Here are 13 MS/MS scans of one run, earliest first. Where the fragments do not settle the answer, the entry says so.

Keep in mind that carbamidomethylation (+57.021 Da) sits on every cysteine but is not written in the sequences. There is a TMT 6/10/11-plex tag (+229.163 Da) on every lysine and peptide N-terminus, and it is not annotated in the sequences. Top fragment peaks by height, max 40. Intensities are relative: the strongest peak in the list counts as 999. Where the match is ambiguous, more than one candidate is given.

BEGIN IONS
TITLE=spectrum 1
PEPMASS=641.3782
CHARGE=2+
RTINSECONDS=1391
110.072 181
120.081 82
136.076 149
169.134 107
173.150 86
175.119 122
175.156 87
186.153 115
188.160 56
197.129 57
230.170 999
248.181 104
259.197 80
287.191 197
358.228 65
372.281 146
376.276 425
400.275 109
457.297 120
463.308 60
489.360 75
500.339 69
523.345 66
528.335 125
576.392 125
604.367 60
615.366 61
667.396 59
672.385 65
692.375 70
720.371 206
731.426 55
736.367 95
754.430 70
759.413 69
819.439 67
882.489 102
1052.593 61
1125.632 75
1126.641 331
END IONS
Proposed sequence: GIGASGSFK, near certain
Chemical formula: C52[13C]8H98N12[15N]2O16; Error: -5.9 ppm; Share of listed intensity explained: 55%; Measured neutral mass: 1280.742 Da
Fragment matches:
y_1: 376.276
y_2: 523.345
y_4: 667.396
y_5: 754.430
y_7: 882.489
b_1: 287.191
b_2: 400.275
b_3: 457.297
b_4: 528.335
b_5: 615.366
b_6: 672.385
b_7: 759.413
a_1: 259.197
a_2: 372.281
a_4: 500.339
a_7: 731.426
imm. F: 120.081
cleaved tag: 230.170

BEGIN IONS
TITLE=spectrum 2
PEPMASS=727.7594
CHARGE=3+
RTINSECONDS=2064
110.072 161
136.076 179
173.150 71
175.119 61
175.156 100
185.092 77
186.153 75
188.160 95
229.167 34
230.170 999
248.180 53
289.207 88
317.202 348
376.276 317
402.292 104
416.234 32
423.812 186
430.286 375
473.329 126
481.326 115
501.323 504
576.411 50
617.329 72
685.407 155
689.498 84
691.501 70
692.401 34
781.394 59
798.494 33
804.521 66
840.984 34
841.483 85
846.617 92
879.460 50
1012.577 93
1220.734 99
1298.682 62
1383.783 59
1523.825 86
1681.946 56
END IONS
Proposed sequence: SLAPSIYGSDDLKK, near certain
Chemical formula: C90[13C]12H168N19[15N]3O29; Error: -4.5 ppm; Share of listed intensity explained: 72%; Measured neutral mass: 2180.256 Da
Fragment matches:
y_1: 376.276
y_3: 846.617
y_3++: 423.812
y_4++: 481.326
y_7: 1220.734
y_8: 1383.783
y_8++: 692.401
y_11++: 840.984
b_1: 317.202
b_2: 430.286
b_3: 501.323
b_5: 685.407
b_6: 798.494
a_1: 289.207
a_2: 402.292
a_3: 473.329
internal PS: 185.092
imm. Y: 136.076
cleaved tag: 230.170

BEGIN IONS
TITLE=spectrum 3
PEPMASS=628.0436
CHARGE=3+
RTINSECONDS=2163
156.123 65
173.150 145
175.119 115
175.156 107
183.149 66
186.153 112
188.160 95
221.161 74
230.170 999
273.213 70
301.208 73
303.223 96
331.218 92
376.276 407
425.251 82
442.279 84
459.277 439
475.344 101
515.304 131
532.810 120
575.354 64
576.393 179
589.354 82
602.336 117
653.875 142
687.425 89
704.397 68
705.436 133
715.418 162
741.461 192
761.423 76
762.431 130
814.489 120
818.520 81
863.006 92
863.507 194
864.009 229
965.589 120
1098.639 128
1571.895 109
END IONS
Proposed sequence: TGGKDFLETVK, near certain
Chemical formula: C77[13C]12H147N16[15N]3O24; Error: -4.8 ppm; Share of listed intensity explained: 53%; Measured neutral mass: 1881.109 Da
Fragment matches:
y_1: 376.276
y_2: 475.344
y_3: 576.393
y_4: 705.436
y_5: 818.520
y_6: 965.589
b_1: 331.218
b_5++: 459.277
b_6++: 532.810
b_7++: 589.354
b_8++: 653.875
b_9++: 704.397
y_4-H2O: 687.425
a_1: 303.223
cleaved tag: 230.170
Probably mixed in: AVDSLVPIGR [z=2] - y_1 175.119, y_4 442.279, b_3 515.304, b_4 602.336, b_5 715.418, y_7 741.461, b_6 814.489

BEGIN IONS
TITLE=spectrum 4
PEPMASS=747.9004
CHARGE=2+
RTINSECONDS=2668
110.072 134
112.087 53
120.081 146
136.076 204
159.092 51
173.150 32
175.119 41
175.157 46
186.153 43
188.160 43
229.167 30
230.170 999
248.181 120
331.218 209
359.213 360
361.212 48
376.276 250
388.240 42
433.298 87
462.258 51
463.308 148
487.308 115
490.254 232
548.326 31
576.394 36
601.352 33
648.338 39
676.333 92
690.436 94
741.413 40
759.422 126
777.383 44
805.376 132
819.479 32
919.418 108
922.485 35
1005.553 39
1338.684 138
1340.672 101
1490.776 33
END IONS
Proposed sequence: EMWENLSK, near certain
Chemical formula: C61[13C]8H109N13[15N]2O19S; Error: -6.1 ppm; Share of listed intensity explained: 63%; Measured neutral mass: 1493.786 Da
Fragment matches:
y_1: 376.276
y_2: 463.308
y_3: 576.394
y_4: 690.436
y_5: 819.479
y_6: 1005.553
b_1: 359.213
b_2: 490.254
b_3: 676.333
b_4: 805.376
b_5: 919.418
a_1: 331.218
a_2: 462.258
a_3: 648.338
a_4: 777.383
imm. W: 159.092
cleaved tag: 230.170

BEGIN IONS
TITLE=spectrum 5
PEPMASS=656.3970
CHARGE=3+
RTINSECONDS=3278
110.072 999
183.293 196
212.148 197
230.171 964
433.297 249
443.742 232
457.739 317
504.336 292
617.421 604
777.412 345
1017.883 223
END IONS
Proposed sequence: YQQAGHPLLILAGK, very likely
Chemical formula: C86[13C]8H153N21[15N]2O22; Error: -4.0 ppm; Share of listed intensity explained: 82%; Measured neutral mass: 1966.169 Da
Fragment matches:
y_2: 433.297
y_3: 504.336
y_4: 617.421
b_5: 777.412
b_6++: 457.739
imm. H: 110.072
cleaved tag: 230.171

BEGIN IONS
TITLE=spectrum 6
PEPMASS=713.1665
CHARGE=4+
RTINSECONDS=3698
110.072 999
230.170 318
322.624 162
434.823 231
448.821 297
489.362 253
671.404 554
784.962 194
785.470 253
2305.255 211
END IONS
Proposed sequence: KPLVLCGDLNVAHQEIDLK, toss-up
Measured neutral mass: 2848.637 Da
Fragment matches:
y_2: 489.362
b_4++: 448.821
b_8++: 671.404
b_10++: 784.962
imm. H: 110.072
cleaved tag: 230.170
b_10++ iso1: 785.470

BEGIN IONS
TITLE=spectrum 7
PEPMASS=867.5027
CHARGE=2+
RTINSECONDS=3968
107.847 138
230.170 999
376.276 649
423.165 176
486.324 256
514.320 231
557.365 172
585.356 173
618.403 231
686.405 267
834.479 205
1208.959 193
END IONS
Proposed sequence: GNLATLTSELEK, near certain
Chemical formula: C70[13C]8H134N16[15N]2O25; Error: -3.9 ppm; Share of listed intensity explained: 86%; Measured neutral mass: 1732.991 Da
Fragment matches:
y_1: 376.276
y_3: 618.403
y_5: 834.479
b_3: 514.320
b_4: 585.356
b_5: 686.405
a_3: 486.324
a_4: 557.365
cleaved tag: 230.170

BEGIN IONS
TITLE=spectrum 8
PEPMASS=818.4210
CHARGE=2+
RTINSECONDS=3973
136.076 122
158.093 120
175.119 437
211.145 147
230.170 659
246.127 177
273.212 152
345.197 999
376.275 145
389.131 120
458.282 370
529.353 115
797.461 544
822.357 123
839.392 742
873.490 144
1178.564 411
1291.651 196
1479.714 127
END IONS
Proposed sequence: DLPLEPMCIYR, very likely
Chemical formula: C70[13C]4H119N16[15N]O20S2; Error: -5.4 ppm; Share of listed intensity explained: 85%; Measured neutral mass: 1634.827 Da
Fragment matches:
y_1: 175.119
y_6: 839.392
y_9: 1178.564
y_10: 1291.651
b_1: 345.197
b_2: 458.282
b_5: 797.461
y_1-NH3: 158.093
y_6-NH3: 822.357
internal LP: 211.145
internal PMC: 389.131
imm. Y: 136.076
cleaved tag: 230.170

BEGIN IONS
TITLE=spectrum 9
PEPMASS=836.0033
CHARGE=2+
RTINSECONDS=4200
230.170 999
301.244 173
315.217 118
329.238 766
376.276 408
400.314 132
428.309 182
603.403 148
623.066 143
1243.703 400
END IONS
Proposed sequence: VVPELTEALNK, very likely
Chemical formula: C70[13C]8H133N15[15N]2O22; Error: -6.0 ppm; Share of listed intensity explained: 92%; Measured neutral mass: 1669.992 Da
Fragment matches:
y_1: 376.276
y_3: 603.403
y_9: 1243.703
b_1: 329.238
b_2: 428.309
a_1: 301.244
a_2: 400.314
cleaved tag: 230.170

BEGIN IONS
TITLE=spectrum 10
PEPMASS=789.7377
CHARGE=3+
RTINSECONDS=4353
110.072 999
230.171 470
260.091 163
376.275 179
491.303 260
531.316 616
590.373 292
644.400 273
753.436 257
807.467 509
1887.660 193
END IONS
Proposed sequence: LGMLYMPEPDTHYVDK, very likely
Chemical formula: C102[13C]8H169N21[15N]2O30S2; Error: -6.1 ppm; Share of listed intensity explained: 92%; Measured neutral mass: 2366.191 Da
Fragment matches:
y_1: 376.275
y_2: 491.303
y_3: 590.373
y_4: 753.436
b_3: 531.316
b_4: 644.400
b_5: 807.467
imm. H: 110.072
cleaved tag: 230.171

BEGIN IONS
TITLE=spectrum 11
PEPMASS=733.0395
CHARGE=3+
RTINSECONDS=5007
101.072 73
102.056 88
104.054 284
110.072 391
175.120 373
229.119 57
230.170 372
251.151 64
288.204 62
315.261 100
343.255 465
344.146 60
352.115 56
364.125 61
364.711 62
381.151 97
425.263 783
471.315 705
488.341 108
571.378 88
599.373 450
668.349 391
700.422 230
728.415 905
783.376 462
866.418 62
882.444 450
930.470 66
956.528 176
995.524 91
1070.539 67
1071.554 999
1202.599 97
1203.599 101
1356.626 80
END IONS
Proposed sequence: LQQELDDMLVDQDHLR, near certain
Chemical formula: C90[13C]4H154N25[15N]O32S; Error: -3.7 ppm; Share of listed intensity explained: 95%; Measured neutral mass: 2196.097 Da
Fragment matches:
y_1: 175.120
y_2: 288.204
y_3: 425.263
y_5: 668.349
y_6: 783.376
y_7: 882.444
y_8: 995.524
y_11: 1356.626
b_1: 343.255
b_2: 471.315
b_3: 599.373
b_4: 728.415
b_6: 956.528
b_7: 1071.554
b_8: 1202.599
a_1: 315.261
a_3: 571.378
a_4: 700.422
internal LD: 229.119
internal HL: 251.151
internal LDD: 344.146
internal QDH: 381.151
imm. Q: 101.072
imm. E: 102.056
imm. M: 104.054
imm. H: 110.072
cleaved tag: 230.170
b_8 iso1: 1203.599

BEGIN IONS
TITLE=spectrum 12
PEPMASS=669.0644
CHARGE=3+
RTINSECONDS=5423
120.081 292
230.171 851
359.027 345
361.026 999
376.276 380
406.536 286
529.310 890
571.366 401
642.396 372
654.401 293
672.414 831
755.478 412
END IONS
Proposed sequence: ELVTPPLDGVILPGVTR, very likely
Chemical formula: C89[13C]4H158N21[15N]O26; Error: -5.4 ppm; Share of listed intensity explained: 64%; Measured neutral mass: 2004.171 Da
Fragment matches:
y_5: 529.310
y_6: 642.396
y_7: 755.478
b_3: 571.366
b_4: 672.414
b_4-H2O: 654.401
cleaved tag: 230.171

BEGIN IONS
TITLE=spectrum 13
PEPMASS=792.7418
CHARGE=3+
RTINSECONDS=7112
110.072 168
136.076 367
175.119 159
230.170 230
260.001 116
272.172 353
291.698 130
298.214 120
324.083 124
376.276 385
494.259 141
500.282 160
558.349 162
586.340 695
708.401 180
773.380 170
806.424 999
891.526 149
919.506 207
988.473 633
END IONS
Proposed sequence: DAGLYGLLDQITNSADEVPR, very likely
Chemical formula: C100[13C]4H167N26[15N]O36; Error: -5.7 ppm; Share of listed intensity explained: 73%; Measured neutral mass: 2375.204 Da
Fragment matches:
y_1: 175.119
y_2: 272.172
y_4: 500.282
y_7: 773.380
y_9: 988.473
b_4: 586.340
b_6: 806.424
b_7: 919.506
a_4: 558.349
imm. Y: 136.076
cleaved tag: 230.170

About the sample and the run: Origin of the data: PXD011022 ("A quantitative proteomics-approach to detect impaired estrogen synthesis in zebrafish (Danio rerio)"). Species: Danio rerio. Zebrafish were exposed for 21 days to the aromatase inhibitor fadrozole at 0, 0.1, 1 and 10 µg/L in a fish short-term reproduction assay to link aromatase inhibition with reproductive effects. Liver and gonad proteomes of each sex were quantified by TMT-6plex, with the dose groups and replicates pooled into one multiplexed run per tissue. Sample details: material: testis; time: 21 days exposure. Cleavage enzyme: trypsin. These spectra were measured on Q Exactive.